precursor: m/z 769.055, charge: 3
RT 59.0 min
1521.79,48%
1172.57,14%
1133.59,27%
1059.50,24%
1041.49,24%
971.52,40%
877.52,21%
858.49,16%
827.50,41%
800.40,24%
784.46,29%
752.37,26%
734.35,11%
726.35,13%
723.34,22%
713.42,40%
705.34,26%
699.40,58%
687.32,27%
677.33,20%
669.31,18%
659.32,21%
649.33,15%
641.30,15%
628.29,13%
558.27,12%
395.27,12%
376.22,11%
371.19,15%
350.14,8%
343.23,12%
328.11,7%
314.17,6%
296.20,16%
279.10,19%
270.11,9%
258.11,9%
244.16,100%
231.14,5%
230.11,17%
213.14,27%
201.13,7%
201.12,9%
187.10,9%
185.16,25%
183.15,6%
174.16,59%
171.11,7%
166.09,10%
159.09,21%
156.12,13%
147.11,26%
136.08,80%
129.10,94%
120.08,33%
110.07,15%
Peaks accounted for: y1+ 147.11; y2+ 244.16; y3+ 343.23; y7+ 713.42; y8+ 784.46; y11+ 1133.59; b5+ 558.27; b6+ 687.32; b7+ 800.40; b10+ 1059.50; b11+ 1172.57; b6-H2O+ 669.31; b10-H2O+ 1041.49; a2+ 185.16; a6+ 659.32; DAA internal 258.11; AEL internal 314.17; YDA internal 350.14; GAEL internal 371.19; imm(Y) 136.08
Suggested sequence: VLEN[Deamidated]TEIGDSIYDAAGAELVPK
How sure: 80%

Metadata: The sample was digested using trypsin.